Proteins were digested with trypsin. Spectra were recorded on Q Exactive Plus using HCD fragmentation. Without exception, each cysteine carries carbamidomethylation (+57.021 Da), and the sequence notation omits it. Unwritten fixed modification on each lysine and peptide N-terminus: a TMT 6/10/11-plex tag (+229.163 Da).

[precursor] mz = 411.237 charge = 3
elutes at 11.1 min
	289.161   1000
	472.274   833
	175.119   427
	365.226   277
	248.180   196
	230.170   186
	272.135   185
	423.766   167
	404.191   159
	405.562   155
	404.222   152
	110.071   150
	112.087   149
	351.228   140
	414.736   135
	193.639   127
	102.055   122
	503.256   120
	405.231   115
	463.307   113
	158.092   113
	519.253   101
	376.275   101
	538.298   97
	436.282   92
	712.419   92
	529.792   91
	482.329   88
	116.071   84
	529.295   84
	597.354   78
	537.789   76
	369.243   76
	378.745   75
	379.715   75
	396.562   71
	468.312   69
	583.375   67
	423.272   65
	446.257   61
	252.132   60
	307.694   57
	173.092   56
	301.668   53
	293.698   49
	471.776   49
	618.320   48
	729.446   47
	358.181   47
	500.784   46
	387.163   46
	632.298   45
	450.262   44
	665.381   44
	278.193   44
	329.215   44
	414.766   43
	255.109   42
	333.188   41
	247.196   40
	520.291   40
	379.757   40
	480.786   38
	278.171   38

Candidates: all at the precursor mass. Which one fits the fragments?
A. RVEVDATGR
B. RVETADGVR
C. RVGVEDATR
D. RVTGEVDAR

A (RVEVDATGR). Matched b and y ions stand at 10 for A, 5 for B, 3 for C and 4 for D.

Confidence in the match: secure
Explained peaks: 175.119 [y1], 333.188 [y3], 404.222 [y4], 519.253 [y5], 618.320 [y6], 193.639 [b1++], 307.694 [b3++], 450.262 [b6++], 500.784 [b7++], 529.295 [b8++], 158.092 [y1-NH3], 468.312 [b2-NH3], 597.354 [b3-NH3], 520.291 [b8-H2O++], 405.231 [prec-H2O+++], 405.562 [prec-NH3+++], 102.055 [imm. E], 112.087 [imm. R-NH3], 230.170 [tag ion], 529.792 [b8++ 13C]